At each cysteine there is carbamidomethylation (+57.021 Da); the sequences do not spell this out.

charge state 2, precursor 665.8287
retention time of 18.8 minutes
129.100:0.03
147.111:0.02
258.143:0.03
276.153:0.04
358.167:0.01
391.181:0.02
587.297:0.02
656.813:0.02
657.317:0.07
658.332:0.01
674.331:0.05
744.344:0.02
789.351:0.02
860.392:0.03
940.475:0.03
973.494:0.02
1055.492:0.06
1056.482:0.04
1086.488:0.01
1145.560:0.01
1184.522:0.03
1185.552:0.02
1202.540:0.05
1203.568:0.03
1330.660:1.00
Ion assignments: y1 +K at 147.111, y2 +E at 276.153, y3 +D at 391.181, y5 +PV at 587.297, y6 +S at 674.331, y7 +D at 789.351, y8 +A at 860.392, y9 +L at 973.494, y12 +GGD at 1202.540, b4 at 358.167, b7 +LAD at 657.317, b8 +S at 744.344, b10 +PV at 940.475, b11 +D at 1055.492, b12 +E at 1184.522, y1-18 at 129.100, y2-18 at 258.143, parent-18^2 at 656.813
Plausible peptides:
1. KGGDLADSPVDEK (confidence 99%)
Modified residues: none
Bonds covered: 9 of 12
Precursor neutral mass: 1329.643 Da
Residues whose order the peaks leave open: G2-D4, P9-V10

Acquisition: The sample was sourced from Drosophila melanogaster. Sample conditions: strain: S2 cells; material: nuclear extract; extract: immunoprecipitation eluate. For digestion, trypsin was used. The peptides were measured on Orbitrap Fusion Lumos.